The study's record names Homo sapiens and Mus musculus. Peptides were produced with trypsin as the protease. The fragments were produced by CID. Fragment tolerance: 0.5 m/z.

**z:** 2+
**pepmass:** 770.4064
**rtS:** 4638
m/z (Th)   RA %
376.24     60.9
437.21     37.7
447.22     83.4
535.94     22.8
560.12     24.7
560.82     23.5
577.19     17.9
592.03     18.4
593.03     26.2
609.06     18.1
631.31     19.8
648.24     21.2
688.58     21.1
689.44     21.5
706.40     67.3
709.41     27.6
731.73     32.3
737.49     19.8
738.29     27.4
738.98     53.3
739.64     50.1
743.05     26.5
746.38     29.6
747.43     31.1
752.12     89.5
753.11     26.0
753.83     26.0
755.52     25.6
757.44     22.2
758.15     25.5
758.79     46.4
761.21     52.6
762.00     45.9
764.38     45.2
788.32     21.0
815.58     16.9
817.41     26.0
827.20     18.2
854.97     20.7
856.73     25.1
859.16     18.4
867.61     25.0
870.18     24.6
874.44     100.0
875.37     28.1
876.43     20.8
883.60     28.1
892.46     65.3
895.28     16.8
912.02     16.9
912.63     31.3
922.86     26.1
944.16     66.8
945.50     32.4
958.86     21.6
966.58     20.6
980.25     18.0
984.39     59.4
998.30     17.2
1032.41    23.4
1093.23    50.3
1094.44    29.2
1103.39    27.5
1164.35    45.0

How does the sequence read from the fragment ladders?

Precursor neutral mass is 1538.798 Da (m/z 770.4064, charge state 2+).

The y series goes from the C-terminus, and its starting value is water plus a proton (19.018):
y1 376.24: +357.22 = K(+229.16)
y2 447.22: +70.98 = A
y4 631.31: +184.09 = tentatively A + L/I, or P + S, order unknown
y5 746.38: +115.07 = D
y6 817.41: +71.03 = A
y7 874.44: +57.03 = G
y8 945.50: +71.06 = A
y9 1032.41: +86.91 = S
Remainder from the last y ion to MH+: 507.40 = residues not identified by this step

b ions: N-terminus first, starting mass one proton (1.007):
b ion 437.21: +436.20 = residues not identified by this step
b ion 980.25: +543.04 = tentatively K(+229.16) + W, order unknown
b ion 1164.35: +184.10 = tentatively A + L/I, or P + S, order unknown
Gap from the last b ion to MH+ - H2O: 357.44 = K(+229.16)

The complement of y 1032.41 lies 71.19 from b 437.21: A
The complement of y 631.31 lies 70.75 from b 980.25: A
The complement of y 447.22 lies 113.34 from b 980.25: L/I

Result: {436.20}ASAGADALAK(+229.16), incomplete where a mass is shown. Leu and Ile weigh the same, so both are written L.

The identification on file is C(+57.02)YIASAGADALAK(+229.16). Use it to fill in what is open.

- C(+57.02)YI: calculated 436.178, observed 436.20
The whole peptide comes to 1538.797 Da, against 1538.798 measured.

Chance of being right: 0.99
Fragment ions: y1 = 376.24; b3 = 437.21; y2 = 447.22; b5-H2O = 577.19; y4 = 631.31; b6-H2O = 648.24; y5 = 746.38; precursor-H2O++ = 761.21; y6 = 817.41; y7 = 874.44; y7 isotope = 875.37; y8 = 945.50; b10 = 980.25; y9 = 1032.41; b12 = 1164.35